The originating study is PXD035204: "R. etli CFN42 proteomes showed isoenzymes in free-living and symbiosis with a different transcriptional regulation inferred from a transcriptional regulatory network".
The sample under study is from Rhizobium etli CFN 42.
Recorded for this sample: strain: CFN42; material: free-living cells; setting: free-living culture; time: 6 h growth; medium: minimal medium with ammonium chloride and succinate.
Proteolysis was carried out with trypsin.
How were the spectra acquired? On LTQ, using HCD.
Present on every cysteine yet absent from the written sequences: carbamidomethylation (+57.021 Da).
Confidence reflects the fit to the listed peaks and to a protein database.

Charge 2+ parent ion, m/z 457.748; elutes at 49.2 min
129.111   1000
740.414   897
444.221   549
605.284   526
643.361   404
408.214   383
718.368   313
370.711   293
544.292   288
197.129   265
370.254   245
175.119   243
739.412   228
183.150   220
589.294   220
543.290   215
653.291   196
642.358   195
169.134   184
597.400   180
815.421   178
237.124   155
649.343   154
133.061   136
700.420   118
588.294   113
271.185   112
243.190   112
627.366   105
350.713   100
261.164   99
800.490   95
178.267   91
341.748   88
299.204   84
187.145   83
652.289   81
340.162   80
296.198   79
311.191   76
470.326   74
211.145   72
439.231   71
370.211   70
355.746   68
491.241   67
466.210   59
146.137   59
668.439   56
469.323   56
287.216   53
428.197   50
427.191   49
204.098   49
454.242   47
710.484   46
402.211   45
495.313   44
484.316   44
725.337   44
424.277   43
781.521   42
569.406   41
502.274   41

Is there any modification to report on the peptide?
No reportable modification.

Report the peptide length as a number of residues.
Its length is 8 residues.

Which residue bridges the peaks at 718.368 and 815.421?
Delta = 97.053; match: proline (P) (residue mass 97.053).

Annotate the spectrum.
y(1) +R at 175.119; y(4) +MQG at 491.241; y(5) +N at 605.284; y(6) +I at 718.368; y(7) +P at 815.421; y(7)^2+ at 408.214; b(2) +VP at 197.129; a(2) at 169.134

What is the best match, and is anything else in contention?
VPINMQGR
Probability correct: 0.99

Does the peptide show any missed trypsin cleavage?
No missed sites.

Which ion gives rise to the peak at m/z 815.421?
m/z 815.421: y(7), the last 7 residues (PINMQGR), charge 1+.